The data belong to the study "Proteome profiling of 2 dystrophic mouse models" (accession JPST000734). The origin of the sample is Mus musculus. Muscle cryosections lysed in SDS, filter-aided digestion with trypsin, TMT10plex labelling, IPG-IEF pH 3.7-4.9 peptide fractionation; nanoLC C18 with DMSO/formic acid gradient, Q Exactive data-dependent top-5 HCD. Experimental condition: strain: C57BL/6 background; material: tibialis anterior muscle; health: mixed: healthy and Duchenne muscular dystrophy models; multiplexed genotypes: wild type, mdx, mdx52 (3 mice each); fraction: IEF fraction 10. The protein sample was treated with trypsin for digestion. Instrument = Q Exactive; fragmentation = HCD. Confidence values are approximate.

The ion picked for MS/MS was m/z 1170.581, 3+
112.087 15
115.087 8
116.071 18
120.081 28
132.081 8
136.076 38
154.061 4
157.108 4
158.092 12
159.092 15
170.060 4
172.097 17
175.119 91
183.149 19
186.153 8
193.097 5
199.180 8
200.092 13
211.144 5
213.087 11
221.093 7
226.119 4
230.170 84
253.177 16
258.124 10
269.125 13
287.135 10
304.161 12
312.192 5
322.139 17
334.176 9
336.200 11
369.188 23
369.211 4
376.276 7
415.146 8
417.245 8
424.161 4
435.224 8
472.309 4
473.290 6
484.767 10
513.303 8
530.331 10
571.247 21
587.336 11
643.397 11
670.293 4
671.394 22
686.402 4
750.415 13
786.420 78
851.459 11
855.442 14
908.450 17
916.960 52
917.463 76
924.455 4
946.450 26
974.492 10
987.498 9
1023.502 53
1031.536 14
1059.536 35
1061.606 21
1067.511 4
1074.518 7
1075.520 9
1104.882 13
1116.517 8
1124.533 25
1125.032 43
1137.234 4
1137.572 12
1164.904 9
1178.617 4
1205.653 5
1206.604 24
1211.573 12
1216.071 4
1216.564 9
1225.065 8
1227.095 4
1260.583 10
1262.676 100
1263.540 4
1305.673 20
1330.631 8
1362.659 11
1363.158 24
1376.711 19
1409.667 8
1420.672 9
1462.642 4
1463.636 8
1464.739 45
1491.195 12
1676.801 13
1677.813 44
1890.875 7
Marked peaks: 112.087 immonium R-NH3, 120.081 immonium F, 136.076 immonium Y, 157.108 y1-H2O, 158.092 y1-NH3, 159.092 immonium W, 175.119 y1, 183.149 int. PI-CO, 193.097 int. GY-CO, 211.144 int. PI, 213.087 int. PD, 221.093 int. GY, 230.170 whole tag, 258.124 int. AW, 287.135 y2-NH3, 304.161 y2, 312.192 int. PIT, 322.139 int. TGY, 334.176 int. GYL, 336.200 b3++, 369.188 int. DRP, 369.211 int. PITG, 415.146 int. PDSD, 417.245 y3, 435.224 int. ITGY, 513.303 y4-NH3, 530.331 y4, 643.397 a3, 671.394 b3, 750.415 y6, 786.420 b4, 851.459 y7, 908.450 b12-H2O++, 916.960 y17++, 917.463 b12++, 946.450 b5, 1023.502 b14++, 1031.536 a6, 1059.536 b6, 1061.606 y9, 1067.511 y19++, 1124.533 b16++, 1125.032 b16++ 13C, 1164.904 prec-NH3+++, 1205.653 y11, 1206.604 b7, 1216.071 b19-H2O++, 1216.564 b19-NH3++, 1225.065 b19++, 1262.676 y12, 1305.673 b8, 1362.659 y24++, 1363.158 y24++ 13C, 1376.711 b9, 1464.739 y14, 1676.801 y16, 1677.813 b11
Best match: (+229.16)-VNK(+100.02)DC(+57.02)IFVAWDRPDSDGGSPITGYLIER
How sure: strong
Modified residues: a TMT 6/10/11-plex tag on the N-terminus, succinylation on K3 and carbamidomethylation on C5
Share of listed intensity explained: 78%
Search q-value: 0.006
Taxon: Mus musculus
Observed mass: 3508.721 Da